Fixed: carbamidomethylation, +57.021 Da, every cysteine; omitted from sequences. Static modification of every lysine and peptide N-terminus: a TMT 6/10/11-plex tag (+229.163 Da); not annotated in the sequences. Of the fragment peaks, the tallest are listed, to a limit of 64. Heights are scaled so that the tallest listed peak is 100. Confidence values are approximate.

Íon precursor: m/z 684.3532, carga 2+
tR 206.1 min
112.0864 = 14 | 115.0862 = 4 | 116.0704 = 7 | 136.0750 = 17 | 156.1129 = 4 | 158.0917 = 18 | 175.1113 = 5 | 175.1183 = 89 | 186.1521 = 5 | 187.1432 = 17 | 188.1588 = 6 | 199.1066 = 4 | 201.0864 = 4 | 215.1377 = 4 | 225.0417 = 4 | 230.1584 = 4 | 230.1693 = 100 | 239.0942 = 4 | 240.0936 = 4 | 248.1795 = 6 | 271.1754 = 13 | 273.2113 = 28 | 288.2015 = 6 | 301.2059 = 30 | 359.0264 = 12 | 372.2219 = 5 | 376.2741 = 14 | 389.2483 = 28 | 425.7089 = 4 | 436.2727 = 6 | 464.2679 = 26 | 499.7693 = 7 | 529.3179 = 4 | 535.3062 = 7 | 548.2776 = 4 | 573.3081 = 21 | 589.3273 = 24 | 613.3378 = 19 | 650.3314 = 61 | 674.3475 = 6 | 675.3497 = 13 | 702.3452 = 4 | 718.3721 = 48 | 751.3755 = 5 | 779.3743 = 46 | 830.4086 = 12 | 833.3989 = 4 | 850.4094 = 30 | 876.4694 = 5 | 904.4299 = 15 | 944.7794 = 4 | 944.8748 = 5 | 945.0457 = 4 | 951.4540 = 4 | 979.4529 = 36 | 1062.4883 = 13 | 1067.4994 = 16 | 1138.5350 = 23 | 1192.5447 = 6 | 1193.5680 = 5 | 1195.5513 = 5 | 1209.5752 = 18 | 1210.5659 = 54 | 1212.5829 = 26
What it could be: {"AYADEAETLR": 0.99}
Mods: only the fixed ones; Precursor mass error: -1.0 ppm; Explained intensity: 70%; Cleavages seen: 9 of 9; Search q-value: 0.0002; Taxon: Chlamydomonas reinhardtii; Order not shown by the fragments: none
Peak annotations:
175.1183,y1
288.2015,y2
389.2483,y3
589.3273,y5
718.3721,y6
833.3989,y7
904.4299,y8
1067.4994,y9
301.2059,b1
464.2679,b2
535.3062,b3
650.3314,b4
779.3743,b5
850.4094,b6
979.4529,b7
158.0917,y1-NH3
271.1754,y2-NH3
372.2219,y3-NH3
1062.4883,b8-H2O
273.2113,a1
436.2727,a2
751.3755,a5
951.4540,a7
675.3497,p-H2O++
187.1432,internal-TL-CO
201.0864,internal-EA
215.1377,internal-TL
112.0864,imm. R-NH3
136.0750,imm. Y
230.1693,whole tag

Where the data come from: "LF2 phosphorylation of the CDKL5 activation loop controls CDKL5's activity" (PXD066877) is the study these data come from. This one is from Chlamydomonas reinhardtii. The study asks how the kinase CDKL5 (LF5) is activated by LF2 and how its loss changes cilia in Chlamydomonas. Purified flagella from wild type and lf5 mutant cells, along with CDKL5 mutant and rescued strains, were compared by TMT-labelled proteomics and phosphoproteomics. Each run holds a TMT mix of several strains. Sample conditions: method: TMT 6-plex, Q Exactive Plus. Cleaved with trypsin. The fragments were produced by HCD.